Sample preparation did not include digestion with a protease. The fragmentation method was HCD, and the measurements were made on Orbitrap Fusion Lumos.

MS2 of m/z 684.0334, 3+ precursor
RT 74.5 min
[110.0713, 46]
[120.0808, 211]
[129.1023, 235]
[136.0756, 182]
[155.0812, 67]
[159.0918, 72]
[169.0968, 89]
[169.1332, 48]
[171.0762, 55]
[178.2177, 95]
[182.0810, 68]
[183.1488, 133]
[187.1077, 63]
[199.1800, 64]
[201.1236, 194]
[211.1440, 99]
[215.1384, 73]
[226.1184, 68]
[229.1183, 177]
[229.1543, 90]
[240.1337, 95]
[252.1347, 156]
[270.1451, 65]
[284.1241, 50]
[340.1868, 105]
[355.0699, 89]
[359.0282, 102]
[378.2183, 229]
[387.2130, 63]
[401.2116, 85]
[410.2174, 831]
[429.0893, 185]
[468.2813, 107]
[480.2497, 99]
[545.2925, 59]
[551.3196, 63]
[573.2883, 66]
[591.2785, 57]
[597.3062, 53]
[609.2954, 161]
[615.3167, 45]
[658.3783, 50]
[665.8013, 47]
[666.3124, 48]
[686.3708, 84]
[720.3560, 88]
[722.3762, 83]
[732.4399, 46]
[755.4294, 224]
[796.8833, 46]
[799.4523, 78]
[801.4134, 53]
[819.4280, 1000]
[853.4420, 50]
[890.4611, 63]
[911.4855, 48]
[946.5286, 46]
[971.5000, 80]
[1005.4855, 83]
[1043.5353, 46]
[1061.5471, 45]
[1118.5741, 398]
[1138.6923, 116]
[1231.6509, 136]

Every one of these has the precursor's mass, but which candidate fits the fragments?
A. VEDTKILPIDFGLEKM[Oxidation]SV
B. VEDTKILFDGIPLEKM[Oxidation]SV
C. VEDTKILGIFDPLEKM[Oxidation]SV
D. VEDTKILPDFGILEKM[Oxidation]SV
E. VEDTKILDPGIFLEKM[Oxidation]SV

The peptide is VEDTKILFDGIPLEKM[Oxidation]SV (B). How many b and y ions match? 8 for A, 14 for B, 11 for C, 8 for D and 8 for E.

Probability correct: 0.99
Peak annotations: 819.4280 (y7) | 410.2174 (y7^2+) | 1118.5741 (b10) | 378.2183 (y7-CH4SO^2+) | 755.4294 (y7-CH4SO) | 120.0808 (imm F) | 201.1236 (a2) | 229.1183 (b2) | 609.2954 (y5) | 1231.6509 (b11) | 183.1488 (int(IP-CO)) | 468.2813 (int(PLEK)) | 340.1868 (int(PLE)) | 480.2497 (y4) | 211.1440 (int(IP)) | 401.2116 (y7-H2O^2+) | 686.3708 (b6) | 722.3762 (y6) | 799.4523 (b7) | 573.2883 (b5) | 187.1077 (y2-H2O) | 545.2925 (a5) | 591.2785 (y5-H2O) | 801.4134 (y7-H2O) | 658.3783 (a6) | 911.4855 (y16^2+) | 946.5286 (b8) | 1043.5353 (b9-H2O) | 615.3167 (int(PLEKM[Oxidation])) | 1061.5471 (b9)